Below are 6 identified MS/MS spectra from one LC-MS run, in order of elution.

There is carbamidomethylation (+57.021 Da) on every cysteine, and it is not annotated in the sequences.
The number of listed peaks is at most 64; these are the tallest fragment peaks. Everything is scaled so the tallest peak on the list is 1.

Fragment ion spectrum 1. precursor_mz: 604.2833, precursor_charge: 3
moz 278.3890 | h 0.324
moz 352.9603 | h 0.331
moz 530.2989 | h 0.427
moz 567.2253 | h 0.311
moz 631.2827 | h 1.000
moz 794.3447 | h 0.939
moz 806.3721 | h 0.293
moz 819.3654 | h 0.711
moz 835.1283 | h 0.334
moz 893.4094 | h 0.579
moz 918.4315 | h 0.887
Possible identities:
- RGTDSNYVVDENTQGR - probable
Mods: none
Formula: C72H115N25O30
Backbone bonds with an ion: 4 of 15
Ion assignments: 631.2827 -> b6 | 794.3447 -> b7 | 918.4315 -> y8 | 819.3654 -> y7 | 893.4094 -> b8

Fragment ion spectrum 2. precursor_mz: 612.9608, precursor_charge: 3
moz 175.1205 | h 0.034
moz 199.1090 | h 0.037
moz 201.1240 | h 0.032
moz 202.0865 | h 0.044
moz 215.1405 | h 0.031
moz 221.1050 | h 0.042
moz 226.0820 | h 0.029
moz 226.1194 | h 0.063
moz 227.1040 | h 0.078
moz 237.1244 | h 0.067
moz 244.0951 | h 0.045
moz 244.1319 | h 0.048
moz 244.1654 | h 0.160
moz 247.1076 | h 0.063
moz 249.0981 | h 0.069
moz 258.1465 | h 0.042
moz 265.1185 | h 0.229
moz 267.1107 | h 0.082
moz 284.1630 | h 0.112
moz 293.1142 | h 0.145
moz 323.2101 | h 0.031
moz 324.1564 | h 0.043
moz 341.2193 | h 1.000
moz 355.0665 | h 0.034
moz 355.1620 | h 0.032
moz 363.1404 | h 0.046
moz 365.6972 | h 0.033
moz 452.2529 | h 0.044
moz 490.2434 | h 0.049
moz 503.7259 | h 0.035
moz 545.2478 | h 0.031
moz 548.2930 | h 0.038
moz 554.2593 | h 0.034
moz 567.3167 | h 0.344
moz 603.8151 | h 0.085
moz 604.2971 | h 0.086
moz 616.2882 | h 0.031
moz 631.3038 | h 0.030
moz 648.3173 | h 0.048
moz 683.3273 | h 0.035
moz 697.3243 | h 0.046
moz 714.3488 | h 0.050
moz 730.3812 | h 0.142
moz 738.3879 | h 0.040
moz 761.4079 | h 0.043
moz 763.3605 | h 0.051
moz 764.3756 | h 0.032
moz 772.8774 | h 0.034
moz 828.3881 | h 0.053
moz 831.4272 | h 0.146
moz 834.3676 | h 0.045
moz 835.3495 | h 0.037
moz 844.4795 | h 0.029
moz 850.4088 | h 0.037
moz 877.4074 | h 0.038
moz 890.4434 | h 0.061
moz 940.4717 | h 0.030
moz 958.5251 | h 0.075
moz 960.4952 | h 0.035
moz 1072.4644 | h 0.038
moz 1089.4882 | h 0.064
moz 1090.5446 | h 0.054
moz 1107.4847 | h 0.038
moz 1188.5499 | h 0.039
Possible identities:
- YEDKLNNETYPEPPK - secure
Mods: none
Formula: C82H121N19O29
Backbone bonds with an ion: 9 of 14
Ion assignments: 341.2193 -> y3 | 567.3167 -> y5 | 265.1185 -> a2 | 244.1654 -> y2 | 831.4272 -> y7 | 293.1142 -> b2 | 730.3812 -> y6 | 284.1630 -> y5++ | 227.1040 -> int. PE | 1089.4882 -> b9-H2O | 828.3881 -> y14-H2O++ | 763.3605 -> b6 | 244.1319 -> int. DK | 244.0951 -> int. NE | 452.2529 -> y4-H2O | 324.1564 -> int. PEP | 1188.5499 -> y10 | 1107.4847 -> b9 | 877.4074 -> b7 | 199.1090 -> int. PE-CO | 503.7259 -> b8++ | 772.8774 -> y13++ | 554.2593 -> b9++ | 365.6972 -> y6++ | 764.3756 -> y13-NH3++ | 545.2478 -> b9-H2O++ | 323.2101 -> y3-H2O | 631.3038 -> b5-H2O | 226.0820 -> int. NE-H2O

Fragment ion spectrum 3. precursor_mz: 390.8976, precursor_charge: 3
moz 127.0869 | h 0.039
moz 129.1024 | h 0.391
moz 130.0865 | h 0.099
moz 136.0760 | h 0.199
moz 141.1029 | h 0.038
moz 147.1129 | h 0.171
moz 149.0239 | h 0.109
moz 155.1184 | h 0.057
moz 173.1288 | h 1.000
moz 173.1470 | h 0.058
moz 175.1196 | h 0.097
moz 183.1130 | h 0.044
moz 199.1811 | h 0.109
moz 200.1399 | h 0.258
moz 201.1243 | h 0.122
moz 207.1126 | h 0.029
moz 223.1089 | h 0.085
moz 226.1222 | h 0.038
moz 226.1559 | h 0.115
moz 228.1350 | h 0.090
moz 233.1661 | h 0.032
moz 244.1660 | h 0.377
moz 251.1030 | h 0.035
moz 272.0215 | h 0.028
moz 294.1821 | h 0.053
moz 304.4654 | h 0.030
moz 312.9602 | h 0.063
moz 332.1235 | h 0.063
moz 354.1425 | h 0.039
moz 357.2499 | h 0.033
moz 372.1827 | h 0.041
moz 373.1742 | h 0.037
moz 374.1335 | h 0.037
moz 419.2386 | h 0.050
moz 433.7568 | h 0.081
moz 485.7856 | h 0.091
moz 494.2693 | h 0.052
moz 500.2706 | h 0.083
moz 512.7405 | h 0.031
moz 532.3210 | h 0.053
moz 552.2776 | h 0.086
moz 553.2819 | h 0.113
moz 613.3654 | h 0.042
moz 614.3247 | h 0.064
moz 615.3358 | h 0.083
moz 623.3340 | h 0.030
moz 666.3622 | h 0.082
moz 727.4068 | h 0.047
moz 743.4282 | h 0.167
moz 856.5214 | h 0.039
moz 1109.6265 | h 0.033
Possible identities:
- SLNIKEEIPK - secure
Mods: none
Formula: C52H91N13O17
Backbone bonds with an ion: 7 of 9
Ion assignments: 173.1288 -> a2 | 129.1024 -> y1-H2O | 244.1660 -> y2 | 200.1399 -> int. LN-CO | 147.1129 -> y1 | 743.4282 -> y6 | 201.1243 -> b2 | 226.1559 -> y2-H2O | 130.0865 -> y1-NH3 | 485.7856 -> y8++ | 228.1350 -> int. LN | 615.3358 -> y5 | 500.2706 -> int. IKEE | 183.1130 -> b2-H2O | 856.5214 -> y7 | 357.2499 -> y3

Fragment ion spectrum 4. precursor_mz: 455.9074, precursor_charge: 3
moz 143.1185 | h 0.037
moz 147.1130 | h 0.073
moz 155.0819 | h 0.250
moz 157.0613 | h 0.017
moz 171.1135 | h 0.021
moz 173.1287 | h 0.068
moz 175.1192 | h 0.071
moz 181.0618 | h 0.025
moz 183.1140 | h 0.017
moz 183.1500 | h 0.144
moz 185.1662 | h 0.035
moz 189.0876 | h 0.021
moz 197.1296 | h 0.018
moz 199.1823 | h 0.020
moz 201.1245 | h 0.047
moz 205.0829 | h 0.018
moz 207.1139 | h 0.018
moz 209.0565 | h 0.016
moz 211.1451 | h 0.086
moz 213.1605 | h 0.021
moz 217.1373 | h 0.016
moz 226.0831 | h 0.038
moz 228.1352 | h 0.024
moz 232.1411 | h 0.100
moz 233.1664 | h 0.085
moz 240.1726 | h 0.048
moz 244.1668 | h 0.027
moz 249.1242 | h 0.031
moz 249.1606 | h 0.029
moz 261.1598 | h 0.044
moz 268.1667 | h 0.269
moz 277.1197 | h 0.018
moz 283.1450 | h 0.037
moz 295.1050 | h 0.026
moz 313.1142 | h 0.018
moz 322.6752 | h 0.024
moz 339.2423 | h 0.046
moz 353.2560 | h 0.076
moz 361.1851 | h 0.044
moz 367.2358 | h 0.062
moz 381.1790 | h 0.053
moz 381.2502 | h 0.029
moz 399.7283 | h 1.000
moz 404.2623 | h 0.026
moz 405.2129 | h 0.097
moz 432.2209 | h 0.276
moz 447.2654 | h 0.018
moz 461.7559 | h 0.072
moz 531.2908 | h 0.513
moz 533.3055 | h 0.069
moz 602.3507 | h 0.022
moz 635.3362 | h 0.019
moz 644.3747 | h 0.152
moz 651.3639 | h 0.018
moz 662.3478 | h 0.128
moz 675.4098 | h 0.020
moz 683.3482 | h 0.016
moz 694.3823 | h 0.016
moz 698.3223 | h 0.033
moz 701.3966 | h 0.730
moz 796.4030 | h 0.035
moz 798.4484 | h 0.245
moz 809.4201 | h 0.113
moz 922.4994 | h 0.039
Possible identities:
- ENSLLFEETKR - probable
Mods: none
Formula: C59H96N16O21
Backbone bonds with an ion: 6 of 10
Ion assignments: 662.3478 -> y5 | 809.4201 -> y6 | 405.2129 -> y6++ | 461.7559 -> y7++ | 175.1192 -> y1 | 533.3055 -> y4 | 922.4994 -> y7 | 226.0831 -> b2-H2O | 404.2623 -> y3 | 322.6752 -> y5-H2O++ | 313.1142 -> b3-H2O
Probably mixed in: LPGIVAEGR [z=2] - 211.1451 -> b2 | 232.1411 -> y2 | 268.1667 -> b3 | 361.1851 -> y3 | 381.2502 -> b4 | 432.2209 -> y4 | 531.2908 -> y5 | 644.3747 -> y6 | 701.3966 -> y7 | 798.4484 -> y8

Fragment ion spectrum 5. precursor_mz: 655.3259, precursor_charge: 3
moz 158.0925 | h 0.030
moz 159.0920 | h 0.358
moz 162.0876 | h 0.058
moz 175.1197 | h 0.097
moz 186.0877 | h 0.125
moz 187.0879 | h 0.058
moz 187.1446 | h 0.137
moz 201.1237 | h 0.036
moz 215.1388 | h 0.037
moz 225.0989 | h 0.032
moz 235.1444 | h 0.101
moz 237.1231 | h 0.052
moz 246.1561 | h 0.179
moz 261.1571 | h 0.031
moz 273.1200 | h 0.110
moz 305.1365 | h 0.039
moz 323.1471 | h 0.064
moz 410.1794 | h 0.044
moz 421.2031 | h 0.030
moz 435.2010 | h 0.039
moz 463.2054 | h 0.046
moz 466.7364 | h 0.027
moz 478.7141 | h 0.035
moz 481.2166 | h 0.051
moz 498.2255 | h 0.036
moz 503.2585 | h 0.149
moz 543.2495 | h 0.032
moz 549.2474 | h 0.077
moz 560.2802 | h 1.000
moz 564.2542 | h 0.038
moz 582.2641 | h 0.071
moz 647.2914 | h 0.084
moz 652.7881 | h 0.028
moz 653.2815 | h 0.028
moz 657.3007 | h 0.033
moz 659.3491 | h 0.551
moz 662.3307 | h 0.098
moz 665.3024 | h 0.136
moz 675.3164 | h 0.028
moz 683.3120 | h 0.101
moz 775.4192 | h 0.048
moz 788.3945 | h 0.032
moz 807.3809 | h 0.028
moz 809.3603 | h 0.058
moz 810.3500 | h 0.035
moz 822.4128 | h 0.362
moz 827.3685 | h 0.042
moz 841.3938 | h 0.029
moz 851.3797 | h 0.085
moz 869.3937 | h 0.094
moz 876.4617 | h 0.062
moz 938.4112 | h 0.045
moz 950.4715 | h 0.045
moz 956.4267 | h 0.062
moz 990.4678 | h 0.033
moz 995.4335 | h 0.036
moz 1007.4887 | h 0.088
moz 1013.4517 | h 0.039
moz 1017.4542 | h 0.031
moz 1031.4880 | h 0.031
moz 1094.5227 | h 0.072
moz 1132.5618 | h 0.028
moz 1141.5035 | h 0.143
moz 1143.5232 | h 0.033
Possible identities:
- TYSHSVLNDATLLCQNK - probable
Mods: only the fixed ones
Formula: C83H134N24O29S
Backbone bonds with an ion: 8 of 16
Ion assignments: 662.3307 -> y5 | 549.2474 -> y4 | 876.4617 -> y7 | 237.1231 -> a2 | 775.4192 -> y6 | 657.3007 -> b6-H2O | 788.3945 -> b7 | 1017.4542 -> b9 | 261.1571 -> y2 | 675.3164 -> b6
Probably mixed in: NAHSATTWSGQYVGGAEAR [z=3] - 175.1197 -> y1 | 186.0877 -> b2 | 246.1561 -> y2 | 323.1471 -> b3 | 410.1794 -> b4 | 481.2166 -> b5 | 503.2585 -> y5 | 560.2802 -> y6 | 582.2641 -> b6 | 659.3491 -> y7 | 683.3120 -> b7 | 822.4128 -> y8 | 869.3937 -> b8 | 950.4715 -> y9 | 956.4267 -> b9 | 1007.4887 -> y10 | 1013.4517 -> b10 | 1094.5227 -> y11 | 1141.5035 -> b11

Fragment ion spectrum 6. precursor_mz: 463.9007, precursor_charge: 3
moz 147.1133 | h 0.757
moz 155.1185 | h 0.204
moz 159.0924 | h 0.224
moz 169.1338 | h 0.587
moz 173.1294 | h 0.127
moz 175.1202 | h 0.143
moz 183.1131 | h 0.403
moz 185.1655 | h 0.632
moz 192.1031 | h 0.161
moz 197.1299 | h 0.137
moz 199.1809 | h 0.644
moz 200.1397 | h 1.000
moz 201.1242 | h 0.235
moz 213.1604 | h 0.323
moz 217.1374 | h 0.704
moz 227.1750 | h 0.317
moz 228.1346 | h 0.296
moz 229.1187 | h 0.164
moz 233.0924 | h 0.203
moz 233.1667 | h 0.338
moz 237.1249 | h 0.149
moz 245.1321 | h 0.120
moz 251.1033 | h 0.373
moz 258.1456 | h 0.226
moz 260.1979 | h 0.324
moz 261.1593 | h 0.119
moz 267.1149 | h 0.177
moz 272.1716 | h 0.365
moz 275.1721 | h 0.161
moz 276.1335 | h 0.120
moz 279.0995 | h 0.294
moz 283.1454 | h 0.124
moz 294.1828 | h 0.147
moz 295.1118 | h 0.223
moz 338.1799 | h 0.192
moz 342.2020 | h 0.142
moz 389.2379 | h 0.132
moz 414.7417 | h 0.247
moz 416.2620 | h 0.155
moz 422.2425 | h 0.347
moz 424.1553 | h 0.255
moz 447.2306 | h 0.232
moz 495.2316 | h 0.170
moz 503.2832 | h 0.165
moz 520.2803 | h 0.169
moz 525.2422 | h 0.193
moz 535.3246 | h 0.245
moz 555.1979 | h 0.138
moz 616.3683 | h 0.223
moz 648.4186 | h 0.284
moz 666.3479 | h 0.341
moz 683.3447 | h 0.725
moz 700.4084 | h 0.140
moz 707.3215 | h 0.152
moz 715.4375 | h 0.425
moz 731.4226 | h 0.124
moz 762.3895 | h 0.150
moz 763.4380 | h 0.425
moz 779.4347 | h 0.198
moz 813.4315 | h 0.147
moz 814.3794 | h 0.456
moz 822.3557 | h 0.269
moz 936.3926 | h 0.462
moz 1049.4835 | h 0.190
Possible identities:
- NLILNDMEHYK - secure
Mods: none
Formula: C61H96N16O19S
Backbone bonds with an ion: 7 of 10
Ion assignments: 200.1397 -> a2 | 147.1133 -> y1 | 936.3926 -> y7 | 666.3479 -> b6-NH3 | 228.1346 -> b2 | 822.3557 -> y6 | 447.2306 -> y3 | 525.2422 -> y8++ | 1049.4835 -> y8 | 707.3215 -> y5

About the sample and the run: The sample: organism: Plasmodium falciparum; strain: NF54; extract: streptavidin pull-down of biotinylated proteins; method: nanoLC-MS/MS Orbitrap Exploris 480 DDA positive mode. Protein digestion was performed with trypsin. The experiment used HCD for fragmentation.